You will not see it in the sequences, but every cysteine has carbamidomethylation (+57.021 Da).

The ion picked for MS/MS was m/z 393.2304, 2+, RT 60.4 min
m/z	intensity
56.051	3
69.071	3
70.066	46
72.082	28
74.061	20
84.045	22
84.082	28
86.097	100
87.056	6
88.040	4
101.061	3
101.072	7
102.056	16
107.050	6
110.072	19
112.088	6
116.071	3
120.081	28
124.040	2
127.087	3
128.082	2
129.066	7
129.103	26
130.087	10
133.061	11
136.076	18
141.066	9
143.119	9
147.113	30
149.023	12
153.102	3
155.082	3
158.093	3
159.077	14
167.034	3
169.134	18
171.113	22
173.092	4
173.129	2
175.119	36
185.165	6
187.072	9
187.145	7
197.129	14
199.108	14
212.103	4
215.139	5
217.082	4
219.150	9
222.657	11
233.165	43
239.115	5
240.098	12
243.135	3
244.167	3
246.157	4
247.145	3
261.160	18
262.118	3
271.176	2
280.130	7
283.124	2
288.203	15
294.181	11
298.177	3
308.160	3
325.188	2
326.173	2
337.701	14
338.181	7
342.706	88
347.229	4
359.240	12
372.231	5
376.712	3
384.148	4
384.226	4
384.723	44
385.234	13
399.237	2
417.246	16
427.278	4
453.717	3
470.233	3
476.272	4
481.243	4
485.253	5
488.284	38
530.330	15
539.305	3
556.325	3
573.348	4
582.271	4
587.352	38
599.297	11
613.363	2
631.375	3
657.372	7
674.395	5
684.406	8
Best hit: TPVELAR
Confidence in the match: near certain, 99%
Mods: none
Chemical formula: C34H60N10O11
Theoretical neutral mass: 784.4443 Da
Mass error: +2.5 ppm
Share of listed intensity explained: 47%
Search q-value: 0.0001
Organism: Saccharomyces cerevisiae
Peak identities:
70.07 → imm. P
72.08 → imm. V
74.06 → a1
84.05 → imm. E-H2O
86.10 → imm. L/I
102.06 → imm. E
112.09 → imm. R-NH3
158.09 → y1-NH3
169.13 → PV-CO internal
171.11 → a2
175.12 → y1
197.13 → PV internal
199.11 → b2
215.14 → EL-CO internal
243.14 → EL internal
246.16 → y2
294.18 → y5²⁺
298.18 → b3
308.16 → PVE-H2O internal
326.17 → PVE internal
342.71 → y6²⁺
359.24 → y3
384.23 → p-H2O²⁺
488.28 → y4
587.35 → y5
684.41 → y6

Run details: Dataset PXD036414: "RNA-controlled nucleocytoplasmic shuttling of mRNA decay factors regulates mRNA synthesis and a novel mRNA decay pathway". The sample originates from Saccharomyces cerevisiae. Experimental condition: treatment: anti-FLAG pull-down (bait Xrn1-FLAG); extract: SDS-PAGE in-gel tryptic digest. Digestion enzyme: trypsin. Instrument used: Q Exactive. Fragmentation used: HCD.